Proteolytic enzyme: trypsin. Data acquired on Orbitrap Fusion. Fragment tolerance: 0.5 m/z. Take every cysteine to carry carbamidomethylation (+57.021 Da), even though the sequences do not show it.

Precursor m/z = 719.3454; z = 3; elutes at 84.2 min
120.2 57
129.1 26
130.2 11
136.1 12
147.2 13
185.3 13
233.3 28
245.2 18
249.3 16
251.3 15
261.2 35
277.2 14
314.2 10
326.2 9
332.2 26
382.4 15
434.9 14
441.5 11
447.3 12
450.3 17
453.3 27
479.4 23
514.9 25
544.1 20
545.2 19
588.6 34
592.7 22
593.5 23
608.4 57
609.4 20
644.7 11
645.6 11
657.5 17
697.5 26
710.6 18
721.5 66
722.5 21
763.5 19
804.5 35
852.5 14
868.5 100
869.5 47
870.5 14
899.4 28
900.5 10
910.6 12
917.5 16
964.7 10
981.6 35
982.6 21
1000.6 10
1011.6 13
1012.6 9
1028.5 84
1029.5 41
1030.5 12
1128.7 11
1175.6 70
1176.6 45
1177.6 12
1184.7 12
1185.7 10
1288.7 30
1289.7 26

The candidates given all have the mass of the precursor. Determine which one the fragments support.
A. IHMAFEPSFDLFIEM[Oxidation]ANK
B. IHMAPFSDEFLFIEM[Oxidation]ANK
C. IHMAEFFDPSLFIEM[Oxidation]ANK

B fits best.

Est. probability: 99%
Fragment assignments: [(120.2, "imm. F"), (147.2, "y1"), (233.3, "b2-H2O"), (251.3, "b2"), (261.2, "y2"), (314.2, "y3-H2O"), (332.2, "y3"), (434.9, "y7++"), (450.3, "b8++"), (453.3, "b4"), (479.4, "y4"), (514.9, "b9++"), (588.6, "b10++"), (608.4, "y5"), (609.4, "y5 M+1"), (644.7, "b11++"), (697.5, "b6"), (721.5, "y6"), (722.5, "y6 M+1"), (852.5, "y14++"), (868.5, "y7"), (869.5, "y7 M+1"), (899.4, "b8"), (900.5, "b8 M+1"), (981.6, "y8"), (982.6, "y8 M+1"), (1028.5, "b9"), (1029.5, "b9 M+1"), (1128.7, "y9"), (1175.6, "b10"), (1176.6, "b10 M+1"), (1288.7, "b11"), (1289.7, "b11 M+1")]